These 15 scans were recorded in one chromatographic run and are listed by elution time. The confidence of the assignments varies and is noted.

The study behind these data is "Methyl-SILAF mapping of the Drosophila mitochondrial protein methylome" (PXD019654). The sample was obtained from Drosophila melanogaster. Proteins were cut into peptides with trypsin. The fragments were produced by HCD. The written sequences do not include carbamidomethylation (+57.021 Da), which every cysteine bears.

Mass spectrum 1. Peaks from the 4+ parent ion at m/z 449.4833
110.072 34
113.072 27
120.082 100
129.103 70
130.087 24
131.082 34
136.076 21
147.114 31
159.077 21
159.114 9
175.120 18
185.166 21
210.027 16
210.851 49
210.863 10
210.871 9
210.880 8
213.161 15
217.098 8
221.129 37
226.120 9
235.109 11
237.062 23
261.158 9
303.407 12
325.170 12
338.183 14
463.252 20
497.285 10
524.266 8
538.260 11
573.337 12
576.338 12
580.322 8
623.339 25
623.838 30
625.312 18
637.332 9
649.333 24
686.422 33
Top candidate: GTFDNGFKGGVHITTNK as its M+2 isotope (likely)
Fragment assignments:
110.072 34 H immonium
113.072 27 ?
120.082 100 F immonium
129.103 70 y1-H2O
130.087 24 y1-NH3
131.082 34 y2 2+
136.076 21 ?
147.114 31 y1
159.077 21 b2
159.114 9 ?
175.120 18 ?
185.166 21 ?
210.027 16 ?
210.851 49 ?
210.863 10 ?
210.871 9 ?
210.880 8 ?
213.161 15 ?
217.098 8 ?
221.129 37 ?
226.120 9 ?
235.109 11 ?
237.062 23 ?
261.158 9 y2
303.407 12 ?
325.170 12 ?
338.183 14 ?
463.252 20 y4
497.285 10 ?
524.266 8 ?
538.260 11 ?
573.337 12 ?
576.338 12 y5
580.322 8 ?
623.339 25 ?
623.838 30 ?
625.312 18 ?
637.332 9 ?
649.333 24 ?
686.422 33 ?

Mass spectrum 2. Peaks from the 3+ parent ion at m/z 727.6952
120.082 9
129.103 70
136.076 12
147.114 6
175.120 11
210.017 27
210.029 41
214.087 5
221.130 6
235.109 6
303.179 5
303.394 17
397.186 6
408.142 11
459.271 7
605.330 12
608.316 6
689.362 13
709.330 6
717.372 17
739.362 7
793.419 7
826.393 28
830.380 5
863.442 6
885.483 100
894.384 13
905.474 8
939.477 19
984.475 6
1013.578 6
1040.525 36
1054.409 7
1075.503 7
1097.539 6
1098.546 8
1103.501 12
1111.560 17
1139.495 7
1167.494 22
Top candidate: M(ox)RPFSGSDCLKPVTEGINR as its M+1 isotope (very likely)
Fragment assignments:
120.082 9 F immonium
129.103 70 ?
136.076 12 ?
147.114 6 ?
175.120 11 y1
210.017 27 ?
210.029 41 ?
214.087 5 ?
221.130 6 ?
235.109 6 ?
303.179 5 ?
303.394 17 ?
397.186 6 ?
408.142 11 ?
459.271 7 y4
605.330 12 ?
608.316 6 ?
689.362 13 y6
709.330 6 ?
717.372 17 ?
739.362 7 ?
793.419 7 ?
826.393 28 ?
830.380 5 b8-CH4SO
863.442 6 ?
885.483 100 y8
894.384 13 b8
905.474 8 ?
939.477 19 ?
984.475 6 ?
1013.578 6 y9
1040.525 36 ?
1054.409 7 b9
1075.503 7 ?
1097.539 6 ?
1098.546 8 ?
1103.501 12 b10-CH4SO
1111.560 17 ?
1139.495 7 ?
1167.494 22 b10

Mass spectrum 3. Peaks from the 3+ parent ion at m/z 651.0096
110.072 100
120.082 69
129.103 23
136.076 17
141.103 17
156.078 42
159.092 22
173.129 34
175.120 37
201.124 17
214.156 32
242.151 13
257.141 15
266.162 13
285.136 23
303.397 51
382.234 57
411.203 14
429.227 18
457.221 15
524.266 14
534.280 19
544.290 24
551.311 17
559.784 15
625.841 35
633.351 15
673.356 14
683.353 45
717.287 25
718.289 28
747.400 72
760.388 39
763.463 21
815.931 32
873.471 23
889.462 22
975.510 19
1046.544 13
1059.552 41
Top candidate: ATFHKDCVIDLVGYRR as its M+1 isotope (near certain)
Fragment assignments:
110.072 100 H immonium
120.082 69 F immonium
129.103 23 ?
136.076 17 Y immonium
141.103 17 ?
156.078 42 ?
159.092 22 ?
173.129 34 ?
175.120 37 y1
201.124 17 ?
214.156 32 ?
242.151 13 ?
257.141 15 internal FH-CO
266.162 13 internal HK
285.136 23 internal FH
303.397 51 ?
382.234 57 y6 2+
411.203 14 ?
429.227 18 a4
457.221 15 b4
524.266 14 ?
534.280 19 y4-NH3
544.290 24 y13 3+
551.311 17 y4
559.784 15 ?
625.841 35 y10 2+
633.351 15 y5-NH3
673.356 14 ?
683.353 45 y11 2+
717.287 25 ?
718.289 28 ?
747.400 72 y12 2+
760.388 39 ?
763.463 21 y6
815.931 32 y13 2+
873.471 23 ?
889.462 22 y14 2+
975.510 19 parent 2+
1046.544 13 ?
1059.552 41 ?

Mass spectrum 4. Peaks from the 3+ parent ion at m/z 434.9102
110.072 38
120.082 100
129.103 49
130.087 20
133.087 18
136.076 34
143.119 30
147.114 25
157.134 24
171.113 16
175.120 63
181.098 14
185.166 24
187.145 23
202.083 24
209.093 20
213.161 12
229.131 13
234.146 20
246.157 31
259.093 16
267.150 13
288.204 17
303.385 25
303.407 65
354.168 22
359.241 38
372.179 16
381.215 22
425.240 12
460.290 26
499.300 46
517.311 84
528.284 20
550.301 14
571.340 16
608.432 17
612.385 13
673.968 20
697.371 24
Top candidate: EELVSNLGTIAR as its M+1 isotope (near certain)
Fragment assignments:
110.072 38 ?
120.082 100 ?
129.103 49 ?
130.087 20 ?
133.087 18 ?
136.076 34 ?
143.119 30 ?
147.114 25 ?
157.134 24 ?
171.113 16 ?
175.120 63 y1
181.098 14 ?
185.166 24 ?
187.145 23 ?
202.083 24 ?
209.093 20 ?
213.161 12 ?
229.131 13 y2-NH3
234.146 20 ?
246.157 31 y2
259.093 16 b2
267.150 13 ?
288.204 17 ?
303.385 25 ?
303.407 65 ?
354.168 22 b3-H2O
359.241 38 y3
372.179 16 b3
381.215 22 ?
425.240 12 ?
460.290 26 y4
499.300 46 y5-H2O
517.311 84 y5
528.284 20 ?
550.301 14 ?
571.340 16 ?
608.432 17 ?
612.385 13 y6-H2O
673.968 20 ?
697.371 24 ?

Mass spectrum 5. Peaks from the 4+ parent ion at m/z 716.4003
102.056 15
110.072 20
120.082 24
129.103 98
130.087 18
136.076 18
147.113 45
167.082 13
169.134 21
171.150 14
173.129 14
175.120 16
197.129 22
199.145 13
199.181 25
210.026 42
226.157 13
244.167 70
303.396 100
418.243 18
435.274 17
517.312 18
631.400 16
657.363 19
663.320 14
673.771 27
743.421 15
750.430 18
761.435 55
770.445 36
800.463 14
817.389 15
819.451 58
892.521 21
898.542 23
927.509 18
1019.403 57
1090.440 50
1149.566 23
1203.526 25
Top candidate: KALNTELKPVYLEVINESPQHNVPK as its M+2 isotope (very likely)
Fragment assignments:
102.056 15 E immonium
110.072 20 H immonium
120.082 24 ?
129.103 98 y1-H2O
130.087 18 y1-NH3
136.076 18 Y immonium
147.113 45 y1
167.082 13 ?
169.134 21 ?
171.150 14 ?
173.129 14 ?
175.120 16 ?
197.129 22 ?
199.145 13 ?
199.181 25 ?
210.026 42 ?
226.157 13 y2-H2O
244.167 70 y2
303.396 100 ?
418.243 18 ?
435.274 17 ?
517.312 18 ?
631.400 16 ?
657.363 19 b6
663.320 14 ?
673.771 27 ?
743.421 15 ?
750.430 18 b13 2+
761.435 55 ?
770.445 36 b7
800.463 14 ?
817.389 15 ?
819.451 58 y7
892.521 21 ?
898.542 23 b8
927.509 18 ?
1019.403 57 ?
1090.440 50 ?
1149.566 23 y10
1203.526 25 ?

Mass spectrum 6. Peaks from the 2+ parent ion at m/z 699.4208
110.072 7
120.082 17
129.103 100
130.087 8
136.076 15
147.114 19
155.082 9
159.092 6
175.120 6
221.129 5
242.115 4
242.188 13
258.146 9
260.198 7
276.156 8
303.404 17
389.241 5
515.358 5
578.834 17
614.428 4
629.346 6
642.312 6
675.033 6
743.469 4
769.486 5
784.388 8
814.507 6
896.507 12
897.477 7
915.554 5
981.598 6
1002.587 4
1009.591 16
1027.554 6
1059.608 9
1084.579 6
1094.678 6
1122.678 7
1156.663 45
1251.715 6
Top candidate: LKPGSTAEVAAILK (very likely)
Fragment assignments:
110.072 7 ?
120.082 17 ?
129.103 100 y1-H2O
130.087 8 y1-NH3
136.076 15 ?
147.114 19 y1
155.082 9 ?
159.092 6 ?
175.120 6 ?
221.129 5 ?
242.115 4 internal PGS
242.188 13 b2
258.146 9 ?
260.198 7 y2
276.156 8 ?
303.404 17 ?
389.241 5 ?
515.358 5 y5
578.834 17 y12 2+
614.428 4 y6
629.346 6 ?
642.312 6 ?
675.033 6 ?
743.469 4 y7
769.486 5 ?
784.388 8 ?
814.507 6 y8
896.507 12 ?
897.477 7 ?
915.554 5 y9
981.598 6 ?
1002.587 4 y10
1009.591 16 ?
1027.554 6 ?
1059.608 9 y11
1084.579 6 ?
1094.678 6 ?
1122.678 7 ?
1156.663 45 y12
1251.715 6 ?

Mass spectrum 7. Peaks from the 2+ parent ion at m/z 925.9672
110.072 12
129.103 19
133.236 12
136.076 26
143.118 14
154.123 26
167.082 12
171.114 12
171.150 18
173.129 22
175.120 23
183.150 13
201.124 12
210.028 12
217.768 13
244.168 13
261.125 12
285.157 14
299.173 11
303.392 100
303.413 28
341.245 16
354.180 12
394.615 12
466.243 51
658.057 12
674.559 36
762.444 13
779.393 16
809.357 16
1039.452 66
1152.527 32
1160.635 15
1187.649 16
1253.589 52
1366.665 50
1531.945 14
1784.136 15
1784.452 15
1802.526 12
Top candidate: TVNGLLTITENNN(deam)GFSR (very likely)
Fragment assignments:
110.072 12 ?
129.103 19 ?
133.236 12 ?
136.076 26 ?
143.118 14 ?
154.123 26 ?
167.082 12 ?
171.114 12 ?
171.150 18 ?
173.129 22 a2
175.120 23 y1
183.150 13 ?
201.124 12 b2
210.028 12 ?
217.768 13 ?
244.168 13 ?
261.125 12 ?
285.157 14 internal NGL
299.173 11 ?
303.392 100 ?
303.413 28 ?
341.245 16 ?
354.180 12 b4-H2O
394.615 12 ?
466.243 51 y4
658.057 12 ?
674.559 36 ?
762.444 13 ?
779.393 16 ?
809.357 16 y7
1039.452 66 y9
1152.527 32 y10
1160.635 15 ?
1187.649 16 ?
1253.589 52 y11
1366.665 50 y12
1531.945 14 ?
1784.136 15 ?
1784.452 15 ?
1802.526 12 ?

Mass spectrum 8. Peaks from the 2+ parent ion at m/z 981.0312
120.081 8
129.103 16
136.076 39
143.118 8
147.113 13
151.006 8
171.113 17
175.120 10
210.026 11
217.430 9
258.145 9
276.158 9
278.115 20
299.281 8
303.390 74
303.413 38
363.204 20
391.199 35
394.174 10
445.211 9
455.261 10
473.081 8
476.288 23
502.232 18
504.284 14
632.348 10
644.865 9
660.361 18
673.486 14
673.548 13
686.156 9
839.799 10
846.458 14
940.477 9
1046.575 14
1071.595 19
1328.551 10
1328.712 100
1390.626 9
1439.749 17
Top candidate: IGYGIQPGQSLSVAEAIEK as its M+1 isotope (near certain)
Fragment assignments:
120.081 8 ?
129.103 16 y1-H2O
136.076 39 Y immonium
143.118 8 a2
147.113 13 y1
151.006 8 ?
171.113 17 b2
175.120 10 ?
210.026 11 ?
217.430 9 ?
258.145 9 y2-H2O
276.158 9 y2
278.115 20 internal GYG
299.281 8 ?
303.390 74 ?
303.413 38 ?
363.204 20 a4
391.199 35 b4
394.174 10 ?
445.211 9 ?
455.261 10 ?
473.081 8 ?
476.288 23 a5
502.232 18 ?
504.284 14 b5
632.348 10 b6
644.865 9 ?
660.361 18 y6
673.486 14 ?
673.548 13 ?
686.156 9 ?
839.799 10 ?
846.458 14 y8
940.477 9 ?
1046.575 14 y10
1071.595 19 ?
1328.551 10 ?
1328.712 100 y13
1390.626 9 ?
1439.749 17 y14-NH3

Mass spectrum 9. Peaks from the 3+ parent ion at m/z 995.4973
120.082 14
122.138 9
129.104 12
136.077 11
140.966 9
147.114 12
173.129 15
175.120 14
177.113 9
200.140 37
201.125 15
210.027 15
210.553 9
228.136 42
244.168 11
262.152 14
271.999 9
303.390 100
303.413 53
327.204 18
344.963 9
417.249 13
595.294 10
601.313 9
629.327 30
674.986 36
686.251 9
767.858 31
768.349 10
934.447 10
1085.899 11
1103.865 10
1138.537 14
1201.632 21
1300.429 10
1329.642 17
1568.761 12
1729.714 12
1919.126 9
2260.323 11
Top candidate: NLVGPNITLQGNLDPQDMYRDPDELR as its M+1 isotope (likely); else NLVGPN(deam)ITLQGNLDPQDMYRDPDELR (long shot)
A deamidated peptide is hard to tell from a heavier isotope of the unmodified one.
Fragment assignments (top candidate):
120.082 14 ?
122.138 9 ?
129.104 12 ?
136.077 11 Y immonium
140.966 9 ?
147.114 12 ?
173.129 15 ?
175.120 14 y1
177.113 9 ?
200.140 37 a2
201.125 15 ?
210.027 15 ?
210.553 9 ?
228.136 42 b2
244.168 11 ?
262.152 14 ?
271.999 9 ?
303.390 100 ?
303.413 53 ?
327.204 18 b3
344.963 9 ?
417.249 13 y3
595.294 10 ?
601.313 9 ?
629.327 30 y5
674.986 36 ?
686.251 9 ?
767.858 31 y12 2+
768.349 10 ?
934.447 10 ?
1085.899 11 ?
1103.865 10 ?
1138.537 14 y19 2+
1201.632 21 ?
1300.429 10 ?
1329.642 17 ?
1568.761 12 ?
1729.714 12 ?
1919.126 9 ?
2260.323 11 ?

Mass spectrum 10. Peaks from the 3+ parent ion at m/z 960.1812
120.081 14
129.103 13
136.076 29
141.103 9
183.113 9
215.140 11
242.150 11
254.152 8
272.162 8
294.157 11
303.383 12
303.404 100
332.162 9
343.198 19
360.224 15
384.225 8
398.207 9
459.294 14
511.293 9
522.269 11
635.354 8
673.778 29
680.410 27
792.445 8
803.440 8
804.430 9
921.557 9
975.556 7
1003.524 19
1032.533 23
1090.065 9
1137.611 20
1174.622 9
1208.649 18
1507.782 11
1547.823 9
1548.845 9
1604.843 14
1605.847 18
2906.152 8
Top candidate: AGLTSVGLNPAYQGPEIAYCLNKVNVK as its M+2 isotope (very likely)
Fragment assignments:
120.081 14 ?
129.103 13 y1-H2O
136.076 29 Y immonium
141.103 9 ?
183.113 9 ?
215.140 11 ?
242.150 11 b3
254.152 8 internal GLT-H2O
272.162 8 internal GLT
294.157 11 ?
303.383 12 ?
303.404 100 ?
332.162 9 internal PAY
343.198 19 b4
360.224 15 y3
384.225 8 internal VGLN
398.207 9 ?
459.294 14 y4
511.293 9 b6-H2O
522.269 11 ?
635.354 8 ?
673.778 29 ?
680.410 27 ?
792.445 8 ?
803.440 8 ?
804.430 9 ?
921.557 9 ?
975.556 7 ?
1003.524 19 ?
1032.533 23 y18 2+
1090.065 9 ?
1137.611 20 y9
1174.622 9 y21 2+
1208.649 18 y10
1507.782 11 ?
1547.823 9 y13
1548.845 9 ?
1604.843 14 y14
1605.847 18 y14 isotope
2906.152 8 ?

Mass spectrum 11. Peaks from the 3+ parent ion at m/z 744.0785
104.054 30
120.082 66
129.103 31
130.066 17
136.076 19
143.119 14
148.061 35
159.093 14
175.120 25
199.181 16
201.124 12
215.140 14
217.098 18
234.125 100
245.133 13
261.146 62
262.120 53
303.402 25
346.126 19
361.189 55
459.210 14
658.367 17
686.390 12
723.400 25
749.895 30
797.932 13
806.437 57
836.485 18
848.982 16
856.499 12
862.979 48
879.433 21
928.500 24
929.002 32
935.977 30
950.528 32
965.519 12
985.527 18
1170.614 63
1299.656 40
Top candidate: KLEIANGTKLEGEDLIMIIE as its M+1 isotope (very likely)
Fragment assignments:
104.054 30 M immonium
120.082 66 ?
129.103 31 ?
130.066 17 ?
136.076 19 ?
143.119 14 ?
148.061 35 y1
159.093 14 ?
175.120 25 ?
199.181 16 ?
201.124 12 ?
215.140 14 ?
217.098 18 ?
234.125 100 ?
245.133 13 ?
261.146 62 y2
262.120 53 ?
303.402 25 ?
346.126 19 ?
361.189 55 ?
459.210 14 ?
658.367 17 ?
686.390 12 ?
723.400 25 ?
749.895 30 b14 2+
797.932 13 ?
806.437 57 b15 2+
836.485 18 ?
848.982 16 ?
856.499 12 ?
862.979 48 b16 2+
879.433 21 ?
928.500 24 b17 2+
929.002 32 b17 2+ isotope
935.977 30 ?
950.528 32 ?
965.519 12 ?
985.527 18 ?
1170.614 63 ?
1299.656 40 ?

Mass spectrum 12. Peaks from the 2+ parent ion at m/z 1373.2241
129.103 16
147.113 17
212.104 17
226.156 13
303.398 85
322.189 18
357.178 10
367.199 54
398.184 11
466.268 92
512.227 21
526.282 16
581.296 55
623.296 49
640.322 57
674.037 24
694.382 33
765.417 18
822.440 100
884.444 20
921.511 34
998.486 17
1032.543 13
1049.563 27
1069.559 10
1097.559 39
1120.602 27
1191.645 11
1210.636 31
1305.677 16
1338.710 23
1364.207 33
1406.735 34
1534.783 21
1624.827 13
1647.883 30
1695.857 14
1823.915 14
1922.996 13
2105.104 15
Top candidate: KPNWNPFNVLQTNAAQVGALDVGYK as its M+1 isotope (near certain)
Fragment assignments:
129.103 16 y1-H2O
147.113 17 y1
212.104 17 internal PN
226.156 13 b2
303.398 85 ?
322.189 18 b3-H2O
357.178 10 internal GALD
367.199 54 y3
398.184 11 internal PNW
466.268 92 y4
512.227 21 internal PNWN
526.282 16 b4
581.296 55 y5
623.296 49 b5-NH3
640.322 57 b5
674.037 24 ?
694.382 33 y6
765.417 18 y7
822.440 100 y8
884.444 20 b7
921.511 34 y9
998.486 17 b8
1032.543 13 y10-NH3
1049.563 27 y10
1069.559 10 a9
1097.559 39 b9
1120.602 27 y11
1191.645 11 y12
1210.636 31 b10
1305.677 16 y13
1338.710 23 b11
1364.207 33 parent-NH3 2+
1406.735 34 y14
1534.783 21 y15
1624.827 13 b14
1647.883 30 y16
1695.857 14 b15
1823.915 14 b16
1922.996 13 b17
2105.104 15 y20

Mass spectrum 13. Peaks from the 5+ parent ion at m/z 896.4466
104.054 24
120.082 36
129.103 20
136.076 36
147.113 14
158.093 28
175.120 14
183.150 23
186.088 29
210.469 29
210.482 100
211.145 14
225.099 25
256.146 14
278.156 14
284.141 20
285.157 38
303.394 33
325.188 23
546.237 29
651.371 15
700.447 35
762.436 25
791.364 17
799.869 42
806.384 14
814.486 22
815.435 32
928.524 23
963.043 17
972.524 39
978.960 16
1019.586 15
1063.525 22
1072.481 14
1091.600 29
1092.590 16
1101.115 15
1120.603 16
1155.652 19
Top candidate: SHDAENKHTSYISQPWFDMYLADRAPLPLNYNPLLVMK as its M+3 isotope (very likely)
Fragment assignments:
104.054 24 M immonium
120.082 36 F immonium
129.103 20 y1-H2O
136.076 36 Y immonium
147.113 14 y1
158.093 28 ?
175.120 14 ?
183.150 23 ?
186.088 29 ?
210.469 29 ?
210.482 100 ?
211.145 14 ?
225.099 25 b2
256.146 14 ?
278.156 14 y2
284.141 20 ?
285.157 38 ?
303.394 33 ?
325.188 23 internal PLN
546.237 29 internal PWFD
651.371 15 y11 2+
700.447 35 y6
762.436 25 ?
791.364 17 ?
799.869 42 b14 2+
806.384 14 ?
814.486 22 y7
815.435 32 ?
928.524 23 ?
963.043 17 y17 2+
972.524 39 ?
978.960 16 ?
1019.586 15 y18 2+
1063.525 22 ?
1072.481 14 b18 2+
1091.600 29 y9
1092.590 16 ?
1101.115 15 y19 2+
1120.603 16 ?
1155.652 19 ?

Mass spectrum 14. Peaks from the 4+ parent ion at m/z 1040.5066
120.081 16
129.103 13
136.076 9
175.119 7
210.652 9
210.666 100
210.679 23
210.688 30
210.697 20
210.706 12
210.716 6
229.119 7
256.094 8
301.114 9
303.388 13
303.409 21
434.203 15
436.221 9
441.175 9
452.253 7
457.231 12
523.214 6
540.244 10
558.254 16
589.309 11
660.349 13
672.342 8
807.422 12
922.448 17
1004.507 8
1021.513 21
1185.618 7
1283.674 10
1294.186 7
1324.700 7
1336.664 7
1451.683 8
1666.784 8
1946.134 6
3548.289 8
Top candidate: GTDGQVIDEVINDFKGPGIALGM(ox)FNTDDSIVDFAHASFK as its M+2 isotope (likely); else GTDGQVIDEVINDFKGP(ox)GIALGMFNTDDSIVDFAHASFK as its M+2 isotope (long shot); else GTDGQVIDEVIN(deam)DFKGPGIALGM(ox)FNTDDSIVDFAHASFK as its M+1 isotope (long shot)
Fragment assignments (top candidate):
120.081 16 F immonium
129.103 13 y1-H2O
136.076 9 ?
175.119 7 ?
210.652 9 ?
210.666 100 ?
210.679 23 ?
210.688 30 ?
210.697 20 ?
210.706 12 ?
210.716 6 ?
229.119 7 ?
256.094 8 b3-H2O
301.114 9 internal DGQ
303.388 13 ?
303.409 21 ?
434.203 15 ?
436.221 9 ?
441.175 9 b5-H2O
452.253 7 y4
457.231 12 internal VIDE
523.214 6 ?
540.244 10 b6-H2O
558.254 16 b6
589.309 11 y5
660.349 13 y6
672.342 8 ?
807.422 12 y7
922.448 17 y8
1004.507 8 ?
1021.513 21 y9
1185.618 7 ?
1283.674 10 ?
1294.186 7 ?
1324.700 7 ?
1336.664 7 y12
1451.683 8 y13
1666.784 8 y15
1946.134 6 ?
3548.289 8 ?

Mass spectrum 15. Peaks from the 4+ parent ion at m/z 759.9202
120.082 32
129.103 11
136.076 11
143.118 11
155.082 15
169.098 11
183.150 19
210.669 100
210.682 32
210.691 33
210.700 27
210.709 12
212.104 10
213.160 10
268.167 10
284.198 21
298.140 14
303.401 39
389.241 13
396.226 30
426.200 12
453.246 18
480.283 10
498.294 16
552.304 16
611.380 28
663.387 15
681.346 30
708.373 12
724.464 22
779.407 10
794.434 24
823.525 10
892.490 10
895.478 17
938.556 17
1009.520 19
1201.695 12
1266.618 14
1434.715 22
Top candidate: LGIVDLLVDPLGPGLQPAEQNTIEYLEK as its M+2 isotope (near certain)
Fragment assignments:
120.082 32 ?
129.103 11 y1-H2O
136.076 11 Y immonium
143.118 11 a2
155.082 15 ?
169.098 11 ?
183.150 19 ?
210.669 100 ?
210.682 32 ?
210.691 33 ?
210.700 27 ?
210.709 12 ?
212.104 10 internal GPG
213.160 10 ?
268.167 10 internal PLG
284.198 21 b3
298.140 14 internal PAE
303.401 39 ?
389.241 13 y3
396.226 30 internal PGLQ
426.200 12 internal QPAE
453.246 18 ?
480.283 10 b5-H2O
498.294 16 b5
552.304 16 y4
611.380 28 b6
663.387 15 ?
681.346 30 y5
708.373 12 ?
724.464 22 b7
779.407 10 ?
794.434 24 y6
823.525 10 b8
892.490 10 ?
895.478 17 y7
938.556 17 b9
1009.520 19 y8
1201.695 12 ?
1266.618 14 y10
1434.715 22 y12